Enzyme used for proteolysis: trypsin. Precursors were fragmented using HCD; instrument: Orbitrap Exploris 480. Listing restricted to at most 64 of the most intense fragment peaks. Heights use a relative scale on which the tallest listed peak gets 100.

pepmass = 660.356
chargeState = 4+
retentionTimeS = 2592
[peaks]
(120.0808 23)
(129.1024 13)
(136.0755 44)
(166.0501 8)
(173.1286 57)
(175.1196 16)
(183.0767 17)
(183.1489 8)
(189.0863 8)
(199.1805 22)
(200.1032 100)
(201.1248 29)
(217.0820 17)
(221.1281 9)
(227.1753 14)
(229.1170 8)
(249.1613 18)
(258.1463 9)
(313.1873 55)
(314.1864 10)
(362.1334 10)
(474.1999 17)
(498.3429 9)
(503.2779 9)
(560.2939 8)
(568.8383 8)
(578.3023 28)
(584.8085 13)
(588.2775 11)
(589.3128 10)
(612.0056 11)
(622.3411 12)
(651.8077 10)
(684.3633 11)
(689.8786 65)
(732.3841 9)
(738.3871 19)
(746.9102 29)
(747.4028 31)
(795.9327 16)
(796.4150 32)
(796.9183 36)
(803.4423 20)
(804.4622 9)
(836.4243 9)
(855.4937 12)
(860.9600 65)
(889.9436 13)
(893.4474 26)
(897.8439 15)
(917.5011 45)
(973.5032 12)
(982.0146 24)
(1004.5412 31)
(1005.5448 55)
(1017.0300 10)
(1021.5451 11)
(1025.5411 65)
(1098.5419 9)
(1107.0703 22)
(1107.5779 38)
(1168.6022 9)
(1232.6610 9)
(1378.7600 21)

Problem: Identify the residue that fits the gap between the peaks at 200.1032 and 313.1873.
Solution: With a residue mass of 113.0841, leucine or isoleucine (L/I) matches the gap of 113.0841.

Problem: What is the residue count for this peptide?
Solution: 23 residues.

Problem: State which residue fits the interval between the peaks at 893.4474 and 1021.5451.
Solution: They sit 128.0977 apart, and that matches lysine (K) (residue mass 128.0950).

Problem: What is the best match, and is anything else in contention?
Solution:
1) AQLLYSEIDLNPLFKGFAEKADR: 99%

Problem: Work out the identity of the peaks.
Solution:
ion	m/z
b2	200.1032
y12^2+	689.8786
y15^2+	860.9600
y18^2+	1025.5411
b3	313.1873
y16^2+	917.5011
Imm-Y	136.0755
y19^2+ M+1	1107.5779
int(ID-28)	201.1248
y13^2+	746.9102
y8	893.4474
y17^2+	982.0146
Imm-F	120.0808
y19^2+	1107.0703
int(LL-28)	199.1805
y12	1378.7600
y14^2+	803.4423
y19^3+	738.3871
int(SE)	217.0820
b2-17	183.0767
y1	175.1196
int(LL)	227.1753
y10^2+	584.8085
y17-17^2+	973.5032
y9	1021.5451
y16^3+	612.0056
y18-17^2+	1017.0300
y19-17^2+	1098.5419
y7	836.4243
int(EK)	258.1463
y10	1168.6022
b22^2+	1232.6610
int(ID)	229.1170
int(SE-28)	189.0863

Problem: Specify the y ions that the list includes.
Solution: y1, y7, y8, y9, y10, y12, y13, y14, y15, y16, y17, y18 and y19.